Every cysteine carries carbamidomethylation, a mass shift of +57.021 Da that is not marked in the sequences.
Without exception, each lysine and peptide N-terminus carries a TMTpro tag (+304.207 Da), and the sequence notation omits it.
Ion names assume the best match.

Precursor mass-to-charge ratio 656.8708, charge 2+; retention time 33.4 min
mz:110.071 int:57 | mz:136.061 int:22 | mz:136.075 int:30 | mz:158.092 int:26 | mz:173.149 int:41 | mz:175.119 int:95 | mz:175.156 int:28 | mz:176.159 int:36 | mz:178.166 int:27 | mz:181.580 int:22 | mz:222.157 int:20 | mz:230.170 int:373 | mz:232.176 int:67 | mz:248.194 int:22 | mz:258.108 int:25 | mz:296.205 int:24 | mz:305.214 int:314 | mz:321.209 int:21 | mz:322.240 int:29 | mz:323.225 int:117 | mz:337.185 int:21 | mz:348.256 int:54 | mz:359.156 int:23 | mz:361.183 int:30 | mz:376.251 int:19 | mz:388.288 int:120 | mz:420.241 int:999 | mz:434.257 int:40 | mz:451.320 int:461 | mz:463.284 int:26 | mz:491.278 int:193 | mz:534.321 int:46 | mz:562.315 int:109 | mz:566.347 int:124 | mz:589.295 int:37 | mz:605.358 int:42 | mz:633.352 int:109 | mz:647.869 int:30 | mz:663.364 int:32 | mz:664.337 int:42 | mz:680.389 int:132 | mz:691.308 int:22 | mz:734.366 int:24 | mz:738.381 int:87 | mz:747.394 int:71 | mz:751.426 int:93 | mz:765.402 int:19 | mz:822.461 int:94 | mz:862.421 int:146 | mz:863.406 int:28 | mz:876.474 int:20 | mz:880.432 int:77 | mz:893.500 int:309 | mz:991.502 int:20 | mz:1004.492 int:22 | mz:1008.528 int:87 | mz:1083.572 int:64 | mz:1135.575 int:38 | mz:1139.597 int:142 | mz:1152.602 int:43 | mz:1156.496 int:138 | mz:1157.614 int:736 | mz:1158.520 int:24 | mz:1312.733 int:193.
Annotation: 451.320 (y1 +K); 566.347 (y2 +D); 680.389 (y3 +N); 751.426 (y4 +A); 822.461 (y5 +A); 893.500 (y6 +A); 420.241 (b1 +N[Deamidated]); 491.278 (b2 +A); 562.315 (b3 +A); 633.352 (b4 +A); 747.394 (b5 +N); 862.421 (b6 +D); 663.364 (y3-17); 876.474 (y6-17); 463.284 (a2); 534.321 (a3); 605.358 (a4); 647.869 (parent-18^2); 1312.733 (parent); 305.214 (whole tag)
Potential peptides:
  N[Deamidated]AAANDK [99%]
Mods: deamidation on N1; Formula: C43[13C]14H95N11[15N]4O19; Precursor error: -0.7 ppm; Matched intensity: 54%; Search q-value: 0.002; From protein: Cytoplasmic dynein 1 heavy chain 1 (Dync1h1, Q9JHU4); Organism: Mus musculus

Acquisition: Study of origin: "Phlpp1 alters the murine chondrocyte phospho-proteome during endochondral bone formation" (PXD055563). The origin of the sample is Mus musculus. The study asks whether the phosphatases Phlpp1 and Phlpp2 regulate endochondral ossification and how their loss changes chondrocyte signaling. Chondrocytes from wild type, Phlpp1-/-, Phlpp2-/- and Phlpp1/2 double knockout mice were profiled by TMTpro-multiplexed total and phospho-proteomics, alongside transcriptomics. Sample details: material: chondrocytes; extract: total protein (unenriched); fraction: 06. Protease used: trypsin. The instrument used was Orbitrap Fusion Lumos.